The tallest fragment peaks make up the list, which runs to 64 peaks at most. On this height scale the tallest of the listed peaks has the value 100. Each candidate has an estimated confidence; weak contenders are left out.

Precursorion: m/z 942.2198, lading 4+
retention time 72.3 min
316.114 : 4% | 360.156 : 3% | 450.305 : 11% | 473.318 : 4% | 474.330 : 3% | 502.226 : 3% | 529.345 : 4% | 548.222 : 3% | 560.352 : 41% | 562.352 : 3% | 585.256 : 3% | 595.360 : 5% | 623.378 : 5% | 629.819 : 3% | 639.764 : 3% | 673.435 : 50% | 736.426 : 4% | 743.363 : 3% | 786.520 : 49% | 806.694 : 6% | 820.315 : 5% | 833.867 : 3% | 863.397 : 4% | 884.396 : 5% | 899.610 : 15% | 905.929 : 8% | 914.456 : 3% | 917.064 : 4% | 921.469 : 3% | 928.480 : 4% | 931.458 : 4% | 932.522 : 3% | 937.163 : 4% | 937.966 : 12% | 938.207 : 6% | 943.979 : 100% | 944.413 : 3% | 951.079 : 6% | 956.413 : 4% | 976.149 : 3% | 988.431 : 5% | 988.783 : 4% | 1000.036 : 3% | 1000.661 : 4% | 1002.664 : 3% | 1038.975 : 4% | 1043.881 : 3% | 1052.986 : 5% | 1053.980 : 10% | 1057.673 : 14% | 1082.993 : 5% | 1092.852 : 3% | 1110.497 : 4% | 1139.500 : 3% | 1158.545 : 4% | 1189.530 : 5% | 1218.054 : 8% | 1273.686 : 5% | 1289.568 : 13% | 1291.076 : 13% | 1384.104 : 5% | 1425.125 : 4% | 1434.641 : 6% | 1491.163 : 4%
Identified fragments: 473.318 is y3, 560.352 is y4, 673.435 is y5, 786.520 is y6, 899.610 is y7, 450.305 is y7^2+, 1000.661 is y8, 1057.673 is y9, 529.345 is y9^2+, 623.378 is y11^2+, 1000.036 is y20^2+, 820.315 is b7, 639.764 is b11^2+, 833.867 is b14^2+, 884.396 is b15^2+, 1052.986 is b18^2+, 1289.568 is b25^2+, 956.413 is b28^3+, 944.413 is b16-17^2+, 1425.125 is b28-18^2+, 937.966 is precursor-17^4+
Likeliest peptide: KEAESC(+57.02)DC(+57.02)LQGFQLTHSLGGGTGSGMGTLLISK(+57.02)IR
Match probability: 40%
Alternatives: none close
Observed mass: 3764.850 Da

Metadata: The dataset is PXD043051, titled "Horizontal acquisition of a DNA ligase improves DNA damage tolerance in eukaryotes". Sample from Adineta vaga. Conditions of this sample: material: whole animal soluble protein extract. The proteins underwent trypsin digestion. MS/MS acquired on timsTOF Pro.